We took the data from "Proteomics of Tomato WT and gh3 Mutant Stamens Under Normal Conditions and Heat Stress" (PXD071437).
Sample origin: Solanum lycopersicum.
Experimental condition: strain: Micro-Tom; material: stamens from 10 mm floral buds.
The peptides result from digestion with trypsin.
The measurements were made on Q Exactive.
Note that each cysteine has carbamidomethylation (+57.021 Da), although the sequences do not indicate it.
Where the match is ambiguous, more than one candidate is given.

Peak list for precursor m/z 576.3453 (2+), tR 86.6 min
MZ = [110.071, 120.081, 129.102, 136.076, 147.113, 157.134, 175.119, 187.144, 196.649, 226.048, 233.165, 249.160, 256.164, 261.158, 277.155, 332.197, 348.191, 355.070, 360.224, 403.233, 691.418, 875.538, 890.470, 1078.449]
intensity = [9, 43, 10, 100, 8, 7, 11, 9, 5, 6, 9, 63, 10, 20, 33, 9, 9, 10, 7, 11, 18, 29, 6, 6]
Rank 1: YLAIAFIVNK
Assignment confidence: 0.99
PTMs: none; Formula: C57H90N12O13; Explained intensity: 83%; Cleavages seen: 6 of 9; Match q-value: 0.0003; Protein match: Eukaryotic translation initiation factor 3 subunit E (LOC101265974, A0A3Q7IKR1); Protein positions: 254-263; Species: Solanum lycopersicum; Precursor neutral mass: 1150.676 Da
Ion assignments:
imm Y	136.076
a2	249.160
imm F	120.081
b2	277.155
y8	875.538
y2	261.158
y6	691.418
internal AIAF	403.233
internal AIA	256.164
y1-H2O	129.102
internal IAF	332.197
b3	348.191
y1	147.113
y3	360.224